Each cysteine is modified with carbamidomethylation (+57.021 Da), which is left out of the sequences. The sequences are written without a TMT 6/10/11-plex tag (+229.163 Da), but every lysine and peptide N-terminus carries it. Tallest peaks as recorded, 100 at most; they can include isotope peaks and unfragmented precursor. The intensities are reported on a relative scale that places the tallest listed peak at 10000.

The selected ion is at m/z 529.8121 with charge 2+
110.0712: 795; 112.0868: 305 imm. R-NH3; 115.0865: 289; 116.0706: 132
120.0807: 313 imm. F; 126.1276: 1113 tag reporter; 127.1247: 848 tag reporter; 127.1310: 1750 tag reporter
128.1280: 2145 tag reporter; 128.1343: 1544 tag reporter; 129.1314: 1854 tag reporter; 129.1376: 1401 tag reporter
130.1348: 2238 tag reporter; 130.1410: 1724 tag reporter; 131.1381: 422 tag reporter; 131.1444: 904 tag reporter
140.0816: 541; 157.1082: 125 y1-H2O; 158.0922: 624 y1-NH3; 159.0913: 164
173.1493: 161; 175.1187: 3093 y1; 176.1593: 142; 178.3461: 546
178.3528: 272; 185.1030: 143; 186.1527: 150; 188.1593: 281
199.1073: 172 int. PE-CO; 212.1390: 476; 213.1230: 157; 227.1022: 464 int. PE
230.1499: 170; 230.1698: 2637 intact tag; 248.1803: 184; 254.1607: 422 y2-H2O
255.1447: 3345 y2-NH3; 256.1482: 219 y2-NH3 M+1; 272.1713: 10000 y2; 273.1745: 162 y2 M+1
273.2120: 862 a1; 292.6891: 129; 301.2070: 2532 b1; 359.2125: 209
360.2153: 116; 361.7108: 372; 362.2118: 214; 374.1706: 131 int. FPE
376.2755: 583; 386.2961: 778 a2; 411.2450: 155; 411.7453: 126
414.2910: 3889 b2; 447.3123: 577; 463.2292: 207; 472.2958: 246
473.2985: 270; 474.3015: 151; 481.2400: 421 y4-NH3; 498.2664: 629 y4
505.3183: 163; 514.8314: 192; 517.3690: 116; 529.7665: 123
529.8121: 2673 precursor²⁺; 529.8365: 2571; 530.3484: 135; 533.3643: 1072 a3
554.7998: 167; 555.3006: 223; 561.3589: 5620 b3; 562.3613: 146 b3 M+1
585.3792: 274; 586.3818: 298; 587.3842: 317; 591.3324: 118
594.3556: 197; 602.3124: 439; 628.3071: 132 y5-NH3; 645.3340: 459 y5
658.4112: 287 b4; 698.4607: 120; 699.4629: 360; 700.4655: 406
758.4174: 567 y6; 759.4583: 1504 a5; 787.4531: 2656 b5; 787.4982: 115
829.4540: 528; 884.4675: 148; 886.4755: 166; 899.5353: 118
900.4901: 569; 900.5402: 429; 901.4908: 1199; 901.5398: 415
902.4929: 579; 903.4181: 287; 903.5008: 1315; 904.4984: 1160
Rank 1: ALFPEPR
Match confidence: 98%
PTMs: only the fixed ones
Chemical formula: C47[13C]4H80N11[15N]O12
Calculated mass: 1057.6123 Da
Precursor mass error: -2.5 ppm
Cleavages seen: 6 of 6
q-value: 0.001
Protein match: Chromosome alignment-maintaining phosphoprotein 1 (CHAMP1, Q96JM3)
Protein positions: 549-555
Taxon: Homo sapiens
Measured neutral mass: 1057.610 Da

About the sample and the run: Species in the dataset: Homo sapiens and Mus musculus. The protease used was trypsin. Instrument: LTQ Orbitrap (fragmentation by HCD).